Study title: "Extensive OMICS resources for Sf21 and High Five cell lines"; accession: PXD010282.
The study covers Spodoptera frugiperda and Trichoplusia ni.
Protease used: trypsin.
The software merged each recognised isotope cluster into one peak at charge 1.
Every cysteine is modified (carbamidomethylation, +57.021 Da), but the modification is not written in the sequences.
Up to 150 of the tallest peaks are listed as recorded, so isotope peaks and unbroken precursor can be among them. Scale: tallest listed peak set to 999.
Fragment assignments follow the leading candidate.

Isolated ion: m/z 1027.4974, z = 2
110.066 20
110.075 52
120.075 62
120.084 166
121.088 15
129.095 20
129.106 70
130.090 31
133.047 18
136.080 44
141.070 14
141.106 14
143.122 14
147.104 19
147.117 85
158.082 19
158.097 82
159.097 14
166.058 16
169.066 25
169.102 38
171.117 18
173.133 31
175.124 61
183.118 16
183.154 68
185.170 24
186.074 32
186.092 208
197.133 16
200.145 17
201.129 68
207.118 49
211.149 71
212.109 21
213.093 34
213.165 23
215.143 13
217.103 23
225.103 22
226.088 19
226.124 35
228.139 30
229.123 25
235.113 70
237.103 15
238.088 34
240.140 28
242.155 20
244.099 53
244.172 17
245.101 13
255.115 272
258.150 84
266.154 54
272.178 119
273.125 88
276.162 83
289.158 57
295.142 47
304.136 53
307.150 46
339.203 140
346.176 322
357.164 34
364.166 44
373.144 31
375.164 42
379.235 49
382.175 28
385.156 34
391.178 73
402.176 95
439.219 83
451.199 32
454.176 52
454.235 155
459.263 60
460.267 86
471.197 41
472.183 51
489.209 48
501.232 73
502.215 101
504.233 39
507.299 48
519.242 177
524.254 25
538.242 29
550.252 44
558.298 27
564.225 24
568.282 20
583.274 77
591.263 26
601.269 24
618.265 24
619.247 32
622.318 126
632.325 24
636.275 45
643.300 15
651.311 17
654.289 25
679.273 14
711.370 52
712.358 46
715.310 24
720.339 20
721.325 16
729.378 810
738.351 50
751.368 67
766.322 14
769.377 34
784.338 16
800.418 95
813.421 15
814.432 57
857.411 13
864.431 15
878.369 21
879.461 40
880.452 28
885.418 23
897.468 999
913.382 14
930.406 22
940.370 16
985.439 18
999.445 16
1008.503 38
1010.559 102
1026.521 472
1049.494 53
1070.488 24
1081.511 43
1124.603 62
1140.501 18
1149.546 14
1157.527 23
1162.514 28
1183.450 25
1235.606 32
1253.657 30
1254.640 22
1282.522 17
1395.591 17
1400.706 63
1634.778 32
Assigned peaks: 391.178 is y3 +DEK | 519.242 is y4 +Q | 632.325 is y5 +I | 729.378 is y6 +P | 800.418 is y7 +A | 897.468 is y8 +P | 1010.559 is y9 +I | 1124.603 is y10 +N | 1400.706 is y12 +FE | 654.289 is b6 | 930.406 is b8 +FE | 1157.527 is b10 +NI | 501.232 is y4-H2O | 502.215 is y4-NH3 | 711.370 is y6-H2O | 712.358 is y6-NH3 | 879.461 is y8-H2O | 880.452 is y8-NH3 | 402.176 is b4-H2O | 489.209 is b5-H2O | 636.275 is b6-H2O | 784.338 is b7-NH3 | 913.382 is b8-NH3 | 1140.501 is b10-NH3 | 339.203 is PIQ internal | 364.166 is FSF-H2O internal | 379.235 is IPAP internal | 382.175 is FSF internal | 583.274 is PIQDE internal | 622.318 is PAPIQD internal
Sequences that fit:
1. NASFSFFENIPAPIQDEK [99%]
Molecular formula: C94H136N22O30
Mass error: +0.5 ppm
Intensity explained: 38%
Cleavages seen: 9 of 17
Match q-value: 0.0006
Neutral mass: 2052.980 Da
Residues the ladder does not order: N1-F6, F7-E8, D16-K18